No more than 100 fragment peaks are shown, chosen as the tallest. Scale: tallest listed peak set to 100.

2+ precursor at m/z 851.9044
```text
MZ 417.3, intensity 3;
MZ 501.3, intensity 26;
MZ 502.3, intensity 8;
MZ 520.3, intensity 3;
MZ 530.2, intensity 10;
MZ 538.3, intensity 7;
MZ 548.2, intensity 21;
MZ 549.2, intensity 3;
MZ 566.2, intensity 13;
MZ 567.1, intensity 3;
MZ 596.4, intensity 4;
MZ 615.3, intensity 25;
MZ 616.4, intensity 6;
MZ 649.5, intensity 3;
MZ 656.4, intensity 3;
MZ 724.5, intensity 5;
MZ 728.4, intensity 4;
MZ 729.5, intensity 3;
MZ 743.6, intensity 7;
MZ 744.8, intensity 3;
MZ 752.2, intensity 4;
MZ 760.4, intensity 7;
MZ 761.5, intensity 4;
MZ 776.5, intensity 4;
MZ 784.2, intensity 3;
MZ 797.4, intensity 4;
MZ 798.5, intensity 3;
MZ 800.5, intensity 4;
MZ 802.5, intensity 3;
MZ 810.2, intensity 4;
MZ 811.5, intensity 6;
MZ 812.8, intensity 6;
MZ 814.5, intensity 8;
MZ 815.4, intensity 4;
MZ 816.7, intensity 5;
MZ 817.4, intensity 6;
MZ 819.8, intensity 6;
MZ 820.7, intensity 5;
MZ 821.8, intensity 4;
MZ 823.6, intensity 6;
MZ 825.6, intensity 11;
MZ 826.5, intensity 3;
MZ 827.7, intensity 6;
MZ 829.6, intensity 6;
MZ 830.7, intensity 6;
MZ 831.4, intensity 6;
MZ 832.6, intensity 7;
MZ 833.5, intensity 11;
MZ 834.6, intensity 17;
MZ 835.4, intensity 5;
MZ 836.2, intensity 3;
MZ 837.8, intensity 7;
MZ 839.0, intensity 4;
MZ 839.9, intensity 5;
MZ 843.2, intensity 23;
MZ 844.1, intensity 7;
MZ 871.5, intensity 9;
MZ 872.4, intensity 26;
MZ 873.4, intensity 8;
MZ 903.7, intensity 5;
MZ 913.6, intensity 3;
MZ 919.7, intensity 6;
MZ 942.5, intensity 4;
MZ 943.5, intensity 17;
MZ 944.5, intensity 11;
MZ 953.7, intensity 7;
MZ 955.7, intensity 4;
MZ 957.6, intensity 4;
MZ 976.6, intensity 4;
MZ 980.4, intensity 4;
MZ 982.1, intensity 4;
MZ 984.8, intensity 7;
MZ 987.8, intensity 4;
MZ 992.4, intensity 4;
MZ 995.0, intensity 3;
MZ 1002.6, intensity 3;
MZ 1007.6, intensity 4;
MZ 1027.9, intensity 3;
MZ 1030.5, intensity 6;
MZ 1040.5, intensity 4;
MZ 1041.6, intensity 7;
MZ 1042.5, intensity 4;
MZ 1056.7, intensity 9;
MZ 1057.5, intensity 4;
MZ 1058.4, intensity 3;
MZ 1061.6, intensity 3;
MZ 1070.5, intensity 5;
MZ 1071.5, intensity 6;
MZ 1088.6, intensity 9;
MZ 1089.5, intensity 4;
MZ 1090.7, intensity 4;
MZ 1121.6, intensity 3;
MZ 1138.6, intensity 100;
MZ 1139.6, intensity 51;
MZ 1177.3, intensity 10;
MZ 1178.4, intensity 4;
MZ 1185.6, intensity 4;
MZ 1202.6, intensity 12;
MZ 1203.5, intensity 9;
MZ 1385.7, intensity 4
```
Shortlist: {"M(ox)AVDDVINTLNPNDR": "99%"}
Mods: oxidation on M1; Elemental formula: C69H115N21O27S; Precursor mass error: -2.9 ppm; Intensity explained: 49%; Bond coverage: 6 of 14; Residues the ladder does not order: M1-D5, N8-T9, P12-R15
Ion assignments: 501.3 y4 | 615.3 y5 | 728.4 y6 | 943.5 y8 | 1056.7 y9 | 548.2 b5 | 760.4 b7 | 1088.6 b10 | 1202.6 b11 | 811.5 y7-H2O | 1138.6 y10-NH3 | 530.2 b5-H2O | 1070.5 b10-H2O | 1071.5 b10-NH3 | 1185.6 b11-NH3 | 520.3 a5 | 843.2 precursor-H2O^2 | 502.3 y4+i | 549.2 b5+i | 616.4 y5+i | 761.5 b7+i | 944.5 y8+i | 1057.5 y9+i | 1089.5 b10+i | 1139.6 y10-NH3+i | 1203.5 b11+i

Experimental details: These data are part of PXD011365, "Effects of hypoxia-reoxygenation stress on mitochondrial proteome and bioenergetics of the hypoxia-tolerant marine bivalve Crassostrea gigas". Organism: Magallana gigas. Recorded for this sample: material: gill mitochondria; extract: phosphoprotein-enriched mitochondrial proteins. The proteins had been digested by trypsin. Fragment masses are of low resolution, good to about 0.5 m/z.